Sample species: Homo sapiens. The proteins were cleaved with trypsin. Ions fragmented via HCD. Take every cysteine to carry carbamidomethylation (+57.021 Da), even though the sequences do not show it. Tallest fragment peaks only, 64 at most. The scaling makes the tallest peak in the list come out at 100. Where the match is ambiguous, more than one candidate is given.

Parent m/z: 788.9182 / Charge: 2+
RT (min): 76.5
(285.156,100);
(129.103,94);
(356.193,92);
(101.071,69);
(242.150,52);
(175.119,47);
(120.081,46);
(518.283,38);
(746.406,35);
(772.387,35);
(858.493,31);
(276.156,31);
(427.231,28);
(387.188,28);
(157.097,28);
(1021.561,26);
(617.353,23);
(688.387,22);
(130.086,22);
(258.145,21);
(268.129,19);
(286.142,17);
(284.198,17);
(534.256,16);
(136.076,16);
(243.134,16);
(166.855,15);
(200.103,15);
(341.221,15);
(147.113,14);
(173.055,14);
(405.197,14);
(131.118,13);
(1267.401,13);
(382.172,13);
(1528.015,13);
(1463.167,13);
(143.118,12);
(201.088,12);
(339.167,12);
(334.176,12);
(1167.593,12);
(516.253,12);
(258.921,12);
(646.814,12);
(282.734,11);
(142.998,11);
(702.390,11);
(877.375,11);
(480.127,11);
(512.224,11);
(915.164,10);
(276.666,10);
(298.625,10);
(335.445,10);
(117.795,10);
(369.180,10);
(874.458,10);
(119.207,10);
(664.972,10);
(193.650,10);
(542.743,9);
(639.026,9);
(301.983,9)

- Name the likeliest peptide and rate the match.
  - (+43.01)-IQAAEYGLAVLEEK (prob. 99%)

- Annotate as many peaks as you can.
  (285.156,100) [b2];
(129.103,94) [a1];
(356.193,92) [b3];
(101.071,69) [Imm-Q];
(242.150,52) [GLA internal];
(175.119,47) [?];
(120.081,46) [?];
(518.283,38) [y4];
(746.406,35) [?];
(772.387,35) [?];
(858.493,31) [y8];
(276.156,31) [y2];
(427.231,28) [b4];
(387.188,28) [y3-H2O];
(157.097,28) [b1];
(1021.561,26) [y9];
(617.353,23) [y5];
(688.387,22) [y6];
(130.086,22) [y1-NH3];
(258.145,21) [y2-H2O];
(268.129,19) [b2-NH3];
(286.142,17) [?];
(284.198,17) [LAV internal];
(534.256,16) [?];
(136.076,16) [Imm-Y];
(243.134,16) [LE internal];
(166.855,15) [?];
(200.103,15) [QA internal];
(341.221,15) [GLAV internal];
(147.113,14) [y1];
(173.055,14) [?];
(405.197,14) [y3];
(131.118,13) [?];
(1267.401,13) [?];
(382.172,13) [?];
(1528.015,13) [?];
(1463.167,13) [?];
(143.118,12) [?];
(201.088,12) [AE internal];
(339.167,12) [b3-NH3];
(334.176,12) [YGL internal];
(1167.593,12) [?];
(516.253,12) [?];
(258.921,12) [?];
(646.814,12) [?];
(282.734,11) [?];
(142.998,11) [?];
(702.390,11) [?];
(877.375,11) [?];
(480.127,11) [?];
(512.224,11) [?];
(915.164,10) [?];
(276.666,10) [?];
(298.625,10) [?];
(335.445,10) [?];
(117.795,10) [?];
(369.180,10) [?];
(874.458,10) [?];
(119.207,10) [?];
(664.972,10) [?];
(193.650,10) [?];
(542.743,9) [?];
(639.026,9) [?];
(301.983,9) [?]

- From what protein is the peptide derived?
  Protein bicaudal D homolog 2 (BICD2, Q8TD16), residues 41 to 54.